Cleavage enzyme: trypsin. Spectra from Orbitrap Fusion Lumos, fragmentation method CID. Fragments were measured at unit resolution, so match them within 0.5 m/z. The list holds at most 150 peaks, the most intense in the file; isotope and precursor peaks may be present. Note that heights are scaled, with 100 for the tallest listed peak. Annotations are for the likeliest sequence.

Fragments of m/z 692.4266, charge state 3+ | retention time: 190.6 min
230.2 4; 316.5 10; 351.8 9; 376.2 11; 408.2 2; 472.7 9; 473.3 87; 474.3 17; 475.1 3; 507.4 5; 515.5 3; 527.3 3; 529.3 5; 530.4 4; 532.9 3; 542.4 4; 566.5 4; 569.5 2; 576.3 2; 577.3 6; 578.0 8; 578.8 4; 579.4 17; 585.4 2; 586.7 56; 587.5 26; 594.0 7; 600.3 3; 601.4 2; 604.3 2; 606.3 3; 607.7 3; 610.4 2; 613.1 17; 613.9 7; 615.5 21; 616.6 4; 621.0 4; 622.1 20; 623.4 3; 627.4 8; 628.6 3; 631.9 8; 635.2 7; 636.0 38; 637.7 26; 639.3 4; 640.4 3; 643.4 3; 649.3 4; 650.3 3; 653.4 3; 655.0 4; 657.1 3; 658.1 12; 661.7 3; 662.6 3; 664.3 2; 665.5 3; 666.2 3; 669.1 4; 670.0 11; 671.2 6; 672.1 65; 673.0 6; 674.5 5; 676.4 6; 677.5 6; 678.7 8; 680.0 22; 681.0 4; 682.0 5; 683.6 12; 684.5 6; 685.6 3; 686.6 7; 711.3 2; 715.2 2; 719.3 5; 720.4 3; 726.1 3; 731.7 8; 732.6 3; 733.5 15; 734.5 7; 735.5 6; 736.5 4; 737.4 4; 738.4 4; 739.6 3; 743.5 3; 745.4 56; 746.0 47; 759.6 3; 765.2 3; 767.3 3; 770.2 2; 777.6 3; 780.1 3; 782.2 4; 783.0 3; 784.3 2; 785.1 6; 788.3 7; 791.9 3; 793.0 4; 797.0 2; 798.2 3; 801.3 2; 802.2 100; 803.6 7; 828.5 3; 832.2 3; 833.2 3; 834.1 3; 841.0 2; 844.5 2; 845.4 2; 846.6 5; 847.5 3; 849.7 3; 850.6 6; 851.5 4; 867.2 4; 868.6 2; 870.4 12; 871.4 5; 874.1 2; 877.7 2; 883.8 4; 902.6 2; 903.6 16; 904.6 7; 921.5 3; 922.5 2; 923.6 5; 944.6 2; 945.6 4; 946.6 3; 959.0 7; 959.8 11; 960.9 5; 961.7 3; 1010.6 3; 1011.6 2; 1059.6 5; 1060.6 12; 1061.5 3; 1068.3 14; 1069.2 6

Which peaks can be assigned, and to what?
y1 +K(tmt) (376.2); y2 +P (473.3); y4 +FI (733.5); y5 +L (846.6); y6 +G (903.6); b2 2+ +(tmt)-K(tmt)D (351.8); b4 +IE (944.6); b4 2+ (472.7); b6 2+ +LD (586.7); b7 2+ +G (615.5); b8 2+ +L (672.1); b10 2+ +FI (802.2); y9-H2O 2+ (622.1); b9 2+ or y11 2+ (745.4); y2 13C (474.3); y4 13C (734.5); y5 13C (847.5); y6 13C (904.6)

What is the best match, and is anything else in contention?
(tmt)-K(tmt)DIELDGLFIPK(tmt) - confident, 99%

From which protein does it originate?
Cytochrome P450 3A2 (Cyp3a2, P05183), residues 380 to 391.

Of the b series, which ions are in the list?
b2, b4, b6, b7, b8 and b10.

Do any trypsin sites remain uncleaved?
Yes: after K1 (1 in all).

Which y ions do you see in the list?
y1, y2, y4, y5 and y6.